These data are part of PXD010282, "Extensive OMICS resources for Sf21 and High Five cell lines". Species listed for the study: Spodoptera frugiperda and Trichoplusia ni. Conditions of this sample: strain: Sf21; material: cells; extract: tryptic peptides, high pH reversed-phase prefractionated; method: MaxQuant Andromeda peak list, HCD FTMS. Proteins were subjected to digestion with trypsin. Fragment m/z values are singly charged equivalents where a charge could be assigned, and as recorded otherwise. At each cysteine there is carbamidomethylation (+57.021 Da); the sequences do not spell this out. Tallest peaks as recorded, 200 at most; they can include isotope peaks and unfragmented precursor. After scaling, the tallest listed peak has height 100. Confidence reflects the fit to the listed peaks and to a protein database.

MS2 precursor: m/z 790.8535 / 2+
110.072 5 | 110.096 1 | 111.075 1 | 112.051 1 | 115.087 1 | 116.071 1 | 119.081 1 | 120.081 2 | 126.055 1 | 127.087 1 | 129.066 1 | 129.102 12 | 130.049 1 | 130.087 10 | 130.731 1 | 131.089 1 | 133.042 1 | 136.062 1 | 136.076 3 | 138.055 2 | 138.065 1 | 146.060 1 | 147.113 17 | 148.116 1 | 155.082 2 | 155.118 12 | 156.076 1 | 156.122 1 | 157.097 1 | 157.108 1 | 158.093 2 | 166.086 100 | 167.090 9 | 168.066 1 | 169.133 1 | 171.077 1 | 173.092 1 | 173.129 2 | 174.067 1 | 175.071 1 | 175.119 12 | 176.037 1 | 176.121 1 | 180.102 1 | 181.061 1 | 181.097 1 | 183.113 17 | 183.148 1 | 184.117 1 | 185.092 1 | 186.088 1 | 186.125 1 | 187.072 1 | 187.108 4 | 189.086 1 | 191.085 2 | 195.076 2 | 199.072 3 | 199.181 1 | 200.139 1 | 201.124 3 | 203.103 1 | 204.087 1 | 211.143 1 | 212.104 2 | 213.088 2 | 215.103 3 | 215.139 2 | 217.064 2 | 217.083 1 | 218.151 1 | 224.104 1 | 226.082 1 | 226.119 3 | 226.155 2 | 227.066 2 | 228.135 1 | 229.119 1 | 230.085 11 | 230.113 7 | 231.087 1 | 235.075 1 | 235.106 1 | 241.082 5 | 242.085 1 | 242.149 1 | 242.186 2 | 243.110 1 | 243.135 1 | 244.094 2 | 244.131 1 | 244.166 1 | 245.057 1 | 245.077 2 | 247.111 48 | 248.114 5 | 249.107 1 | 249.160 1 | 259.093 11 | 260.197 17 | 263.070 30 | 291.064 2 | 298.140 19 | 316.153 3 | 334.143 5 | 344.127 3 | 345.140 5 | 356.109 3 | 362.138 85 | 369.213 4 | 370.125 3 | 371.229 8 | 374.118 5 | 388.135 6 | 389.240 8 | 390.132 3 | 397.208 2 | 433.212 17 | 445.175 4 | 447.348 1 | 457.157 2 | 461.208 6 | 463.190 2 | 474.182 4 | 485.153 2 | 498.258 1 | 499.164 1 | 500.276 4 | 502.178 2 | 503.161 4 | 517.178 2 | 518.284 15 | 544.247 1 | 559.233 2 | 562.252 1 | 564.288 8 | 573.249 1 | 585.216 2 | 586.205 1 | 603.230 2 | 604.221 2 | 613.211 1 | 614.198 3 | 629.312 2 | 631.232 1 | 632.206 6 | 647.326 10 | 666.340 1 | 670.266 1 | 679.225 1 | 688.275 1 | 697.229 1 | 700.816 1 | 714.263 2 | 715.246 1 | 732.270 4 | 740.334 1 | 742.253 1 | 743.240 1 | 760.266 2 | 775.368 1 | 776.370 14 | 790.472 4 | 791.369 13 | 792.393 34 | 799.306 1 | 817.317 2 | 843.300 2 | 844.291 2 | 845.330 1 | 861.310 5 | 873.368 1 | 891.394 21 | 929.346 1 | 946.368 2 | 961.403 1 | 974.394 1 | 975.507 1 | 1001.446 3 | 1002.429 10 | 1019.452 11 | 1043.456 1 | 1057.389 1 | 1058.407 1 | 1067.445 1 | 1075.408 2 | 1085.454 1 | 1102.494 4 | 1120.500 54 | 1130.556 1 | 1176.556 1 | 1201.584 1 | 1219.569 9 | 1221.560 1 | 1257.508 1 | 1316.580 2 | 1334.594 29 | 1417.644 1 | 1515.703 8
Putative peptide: VM[Oxidation]DVTQDEEEEIK
Posterior probability: 0.99
Modified residues: oxidation on M2
Elemental formula: C64H105N15O29S
Precursor error: +0.1 ppm
Matched intensity: 62%
Bonds covered: 11 of 12
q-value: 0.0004
Neutral mass: 1579.692 Da
Assignments:
  129.102 y1-H2O
  130.087 y1-NH3
  131.089 y1-NH3 isotope
  147.113 y1
  148.116 y1 isotope
  173.129 internal VT-CO
  183.113 b2-CH4SO
  184.117 b2-CH4SO isotope
  187.108 internal DV-CO
  201.124 internal VT
  212.104 internal TQ-H2O
  215.103 internal DV
  215.139 internal EI-CO
  217.083 internal DE-CO
  227.066 internal DE-H2O
  230.113 internal TQ
  235.075 internal M[Oxidation]D-CO
  241.082 internal EE-H2O
  242.085 internal EE-H2O isotope
  242.186 y2-H2O
  243.135 internal EI
  244.094 internal QD
  245.077 internal DE
  247.111 b2
  248.114 b2 isotope
  259.093 internal EE
  260.197 y2
  263.070 internal M[Oxidation]D
  298.140 b3-CH4SO
  316.153 internal DVT
  334.143 a3
  344.127 b3-H2O
  345.140 internal TQD
  356.109 internal DEE-H2O
  362.138 b3
  370.125 internal EEE-H2O
  371.229 y3-H2O
  374.118 internal DEE
  388.135 internal EEE
  389.240 y3
  397.208 b4-CH4SO
  433.212 a4
  461.208 b4
  474.182 internal TQDE
  498.258 b5-CH4SO
  500.276 y4-H2O
  502.178 internal QDEE
  503.161 internal DEEE
  517.178 internal EEEE
  518.284 y4
  544.247 b5-H2O
  562.252 b5
  629.312 y5-H2O
  647.326 y5
  776.370 y6
  891.394 y7
  1001.446 y8-H2O
  1002.429 y8-NH3
  1019.452 y8
  1102.494 y9-H2O
  1120.500 y9
  1219.569 y10
  1257.508 b11-CH4SO
  1316.580 y11-H2O
  1334.594 y11